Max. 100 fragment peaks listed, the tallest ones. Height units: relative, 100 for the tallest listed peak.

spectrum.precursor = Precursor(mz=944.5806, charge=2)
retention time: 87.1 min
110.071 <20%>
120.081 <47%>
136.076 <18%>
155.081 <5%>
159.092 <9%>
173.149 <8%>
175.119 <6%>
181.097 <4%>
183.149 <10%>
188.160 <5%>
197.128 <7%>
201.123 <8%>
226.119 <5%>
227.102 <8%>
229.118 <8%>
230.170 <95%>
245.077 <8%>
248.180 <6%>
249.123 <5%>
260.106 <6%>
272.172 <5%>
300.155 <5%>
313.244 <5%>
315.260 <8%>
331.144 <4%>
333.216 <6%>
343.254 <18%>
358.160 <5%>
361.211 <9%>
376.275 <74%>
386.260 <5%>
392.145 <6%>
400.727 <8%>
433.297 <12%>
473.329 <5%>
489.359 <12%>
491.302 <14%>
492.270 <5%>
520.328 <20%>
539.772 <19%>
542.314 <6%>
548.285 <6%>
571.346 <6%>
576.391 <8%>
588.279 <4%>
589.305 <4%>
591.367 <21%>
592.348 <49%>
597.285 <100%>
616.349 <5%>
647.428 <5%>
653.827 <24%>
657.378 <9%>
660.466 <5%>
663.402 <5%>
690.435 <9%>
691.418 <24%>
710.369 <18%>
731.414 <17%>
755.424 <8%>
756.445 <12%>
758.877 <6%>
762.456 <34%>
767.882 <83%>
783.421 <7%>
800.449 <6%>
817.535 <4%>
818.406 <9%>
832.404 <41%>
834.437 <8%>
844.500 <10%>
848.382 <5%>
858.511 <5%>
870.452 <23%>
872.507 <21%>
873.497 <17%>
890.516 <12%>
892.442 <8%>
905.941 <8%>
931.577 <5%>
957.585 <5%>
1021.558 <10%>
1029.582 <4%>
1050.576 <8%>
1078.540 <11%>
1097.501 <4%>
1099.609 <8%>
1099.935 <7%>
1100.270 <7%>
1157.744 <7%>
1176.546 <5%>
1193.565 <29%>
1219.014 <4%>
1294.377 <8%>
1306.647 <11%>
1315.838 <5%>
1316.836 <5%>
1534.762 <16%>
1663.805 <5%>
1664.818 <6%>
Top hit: (tmt)-ISVSDLINGIASLK(tmt) - 0.90
Modified residues: a TMT 6/10/11-plex tag on the N-terminus and a TMT 6/10/11-plex tag on K14; Elemental formula: C79[13C]8H152N18[15N]2O25; Calculated monoisotopic mass: 1887.1447 Da; Precursor error: +1.1 ppm; Intensity explained: 20%; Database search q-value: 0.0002; Protein match: Leukocyte surface antigen CD47 (Cd47, Q61735); Species: Mus musculus
Interpreted peaks: 376.275 [y1]; 489.359 [y2]; 576.391 [y3]; 647.428 [y4]; 817.535 [y6]; 931.577 [y7]; 1157.744 [y9]; 343.254 [b1]; 731.414 [b5]; 844.500 [b6]; 957.585 [b7]; 315.260 [a1]; 230.170 [tag ion]
Probably mixed in: (tmt)-VRGEEYDDLLDEFMQAVTDK(tmt), charge 3, m/z 944.48; its peaks: 491.302 [y2]; 592.348 [y3]; 691.418 [y4]; 762.456 [y5]; 800.449 [b5]; 890.516 [y6]; 1021.558 [y7]; 1078.540 [b7]; 1193.565 [b8]; 1306.647 [b9]; 1534.762 [b11]; 1663.805 [b12]

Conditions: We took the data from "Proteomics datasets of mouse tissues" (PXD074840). Source species: Mus musculus. Recorded for this sample: strain: C57BL/6N; sex: male and female mixed in TMT set. enzyme=trypsin. Data were collected with HCD fragmentation on Orbitrap Exploris 240.